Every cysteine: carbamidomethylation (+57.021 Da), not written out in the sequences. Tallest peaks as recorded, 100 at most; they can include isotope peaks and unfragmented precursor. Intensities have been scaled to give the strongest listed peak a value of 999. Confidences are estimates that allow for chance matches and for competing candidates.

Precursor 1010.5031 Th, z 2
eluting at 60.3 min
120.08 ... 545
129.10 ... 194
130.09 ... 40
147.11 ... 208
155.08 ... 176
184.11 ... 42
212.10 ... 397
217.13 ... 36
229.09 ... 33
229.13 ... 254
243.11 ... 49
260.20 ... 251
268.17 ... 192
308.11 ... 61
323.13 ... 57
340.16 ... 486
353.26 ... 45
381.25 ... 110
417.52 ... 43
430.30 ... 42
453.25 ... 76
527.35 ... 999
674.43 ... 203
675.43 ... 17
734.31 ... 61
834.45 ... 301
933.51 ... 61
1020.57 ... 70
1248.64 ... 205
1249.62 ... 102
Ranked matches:
1. GDFPNQINNSVCFPGILK (0.99)
Modified residues: only the fixed ones
Elemental formula: C90H138N24O27S
Calculated mass: 2018.9884 Da
Precursor error: +1.6 ppm
Matched intensity: 89%
Observed mass: 2018.992 Da
Stretches of unproven order: G1-I7, G15-I16
Peak labels:
147.11 → y1 +K
260.20 → y2 +L
430.30 → y4 +GI
527.35 → y5 +P
674.43 → y6 +F
834.45 → y7 +C
933.51 → y8 +V
1020.57 → y9 +S
1248.64 → y11 +NN
129.10 → y1-H2O
130.09 → y1-NH3
155.08 → int(PG)
184.11 → int(PN-CO)
212.10 → int(PN)
229.09 → int(NN)
243.11 → int(NQ)
268.17 → int(PGI)
308.11 → int(CF)
340.16 → int(PNQ)
381.25 → int(PGIL)
453.25 → int(PNQI)
120.08 → Imm-F
675.43 → y6 isotope

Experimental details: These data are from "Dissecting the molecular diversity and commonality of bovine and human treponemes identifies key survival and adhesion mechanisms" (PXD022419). Sample details: organism: Treponema pedis; material: cell pellet. Protease: trypsin. The experiment used Q Exactive as its mass spectrometer.